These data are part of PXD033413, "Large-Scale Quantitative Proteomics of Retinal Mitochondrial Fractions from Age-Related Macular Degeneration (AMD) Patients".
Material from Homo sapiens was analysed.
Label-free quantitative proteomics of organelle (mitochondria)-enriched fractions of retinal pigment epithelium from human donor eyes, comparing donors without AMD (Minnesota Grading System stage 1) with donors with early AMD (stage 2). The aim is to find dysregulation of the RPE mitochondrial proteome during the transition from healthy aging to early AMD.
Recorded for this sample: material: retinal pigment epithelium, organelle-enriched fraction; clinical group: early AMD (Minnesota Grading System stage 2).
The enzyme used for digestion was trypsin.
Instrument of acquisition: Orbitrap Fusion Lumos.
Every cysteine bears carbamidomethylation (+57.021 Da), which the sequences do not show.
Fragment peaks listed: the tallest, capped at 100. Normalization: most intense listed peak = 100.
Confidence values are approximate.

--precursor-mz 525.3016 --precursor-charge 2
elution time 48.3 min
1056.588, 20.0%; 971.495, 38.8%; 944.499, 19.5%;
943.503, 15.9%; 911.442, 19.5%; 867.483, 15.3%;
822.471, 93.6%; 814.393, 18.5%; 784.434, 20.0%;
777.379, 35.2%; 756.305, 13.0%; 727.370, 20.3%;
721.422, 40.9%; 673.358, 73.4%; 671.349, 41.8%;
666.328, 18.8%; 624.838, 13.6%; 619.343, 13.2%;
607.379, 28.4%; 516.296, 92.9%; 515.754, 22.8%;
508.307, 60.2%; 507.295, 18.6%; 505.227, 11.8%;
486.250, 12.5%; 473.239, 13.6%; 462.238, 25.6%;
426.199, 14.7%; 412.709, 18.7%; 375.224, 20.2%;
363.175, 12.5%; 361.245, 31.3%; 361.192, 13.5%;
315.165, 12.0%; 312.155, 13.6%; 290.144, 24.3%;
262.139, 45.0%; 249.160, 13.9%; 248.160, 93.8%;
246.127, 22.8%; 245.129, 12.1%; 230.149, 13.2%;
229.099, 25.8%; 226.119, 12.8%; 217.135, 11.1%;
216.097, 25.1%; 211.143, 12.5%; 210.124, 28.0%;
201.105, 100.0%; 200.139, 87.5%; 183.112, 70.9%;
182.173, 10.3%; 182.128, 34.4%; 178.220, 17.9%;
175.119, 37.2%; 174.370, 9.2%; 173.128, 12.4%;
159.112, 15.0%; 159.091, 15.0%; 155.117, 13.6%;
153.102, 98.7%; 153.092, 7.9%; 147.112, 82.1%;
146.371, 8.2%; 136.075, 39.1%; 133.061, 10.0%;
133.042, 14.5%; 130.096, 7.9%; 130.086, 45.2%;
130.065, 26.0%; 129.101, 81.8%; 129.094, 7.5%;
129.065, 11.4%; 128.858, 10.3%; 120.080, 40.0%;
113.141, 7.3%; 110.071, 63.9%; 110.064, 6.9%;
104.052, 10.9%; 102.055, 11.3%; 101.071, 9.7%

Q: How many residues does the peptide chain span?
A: Number of residues: 9.

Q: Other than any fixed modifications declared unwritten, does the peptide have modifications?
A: No, none.

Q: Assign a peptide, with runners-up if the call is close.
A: QVTNVFITK
Probability correct: 99%

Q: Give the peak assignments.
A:
101.071 → a1
120.080 → imm(F)
129.101 → y1-H2O
130.086 → y1-NH3
147.112 → y1
200.139 → a2
210.124 → b2-H2O
230.149 → y2-H2O
248.160 → y2
312.155 → b3-NH3
315.165 → VTN internal
361.245 → y3
426.199 → b4-NH3
508.307 → y4
516.296 → p-H2O²⁺
607.379 → y5
671.349 → b6-H2O
721.422 → y6
784.434 → b7-H2O
822.471 → y7

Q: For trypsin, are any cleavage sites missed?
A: Missed cleavages: none.